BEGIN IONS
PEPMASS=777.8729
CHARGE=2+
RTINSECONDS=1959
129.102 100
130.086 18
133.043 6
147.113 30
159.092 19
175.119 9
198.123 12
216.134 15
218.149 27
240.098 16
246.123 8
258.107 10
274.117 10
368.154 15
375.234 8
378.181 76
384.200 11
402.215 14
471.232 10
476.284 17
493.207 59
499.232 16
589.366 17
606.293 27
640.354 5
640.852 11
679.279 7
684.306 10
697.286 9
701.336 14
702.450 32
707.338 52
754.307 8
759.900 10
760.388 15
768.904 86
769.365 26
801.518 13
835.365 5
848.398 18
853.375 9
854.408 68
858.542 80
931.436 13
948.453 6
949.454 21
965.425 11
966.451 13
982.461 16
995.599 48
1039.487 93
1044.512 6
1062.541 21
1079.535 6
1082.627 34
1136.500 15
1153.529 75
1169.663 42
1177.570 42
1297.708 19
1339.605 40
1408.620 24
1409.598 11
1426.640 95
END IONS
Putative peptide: KSWNGQFTIDC(cam)AK
Estimated confidence: 0.99
Molecular formula: C68H103N19O21S | Theoretical neutral mass: 1553.7297 Da | Mass error: +1.0 ppm | Bond coverage: 12 of 12 | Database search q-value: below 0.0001 | Precursor neutral mass: 1553.731 Da
Matched peaks: y1 = 147.11, y2 = 218.15, y3 = 378.18, y4 = 493.21, y5 = 606.29, y6 = 707.34, y7 = 854.41, y8 = 982.46, y9 = 1039.49, y10 = 1153.53, y11 = 1339.61, y12 = 1426.64, b2 = 216.13, b3 = 402.22, b6 = 701.34, b7 = 848.40, b8 = 949.45, b9 = 1062.54, b10 = 1177.57, b12 = 1408.62, y1-18 = 129.10, y1-17 = 130.09, y10-17 = 1136.50, y12-17 = 1409.60, b2-18 = 198.12, b3-18 = 384.20, b4-17 = 499.23, b6-17 = 684.31, b8-18 = 931.44, precursor-17^2 = 769.37, int SW-28 = 246.12, int SW = 274.12, imm(C(cam)) = 133.04, imm(W) = 159.09
Looks chimeric with: EQQSSHGVLLTSLR (2+, m/z 777.92): y1 = 175.12, b2 = 258.11, y3 = 375.23, y4 = 476.28, y5 = 589.37, b6 = 697.29, y6 = 702.45, b7 = 754.31, y7 = 801.52, b8 = 853.38, y8 = 858.54, y9 = 995.60, y10 = 1082.63, y11 = 1169.66

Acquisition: The material is from Sordaria macrospora. Sample details: strain: R19027 (wild type); genotype: wild type; genome: PRJNA391581; material: mycelium; time: 7 days; medium: BMM liquid medium; method: trypsin digestion, pH 8. Cleaved with trypsin.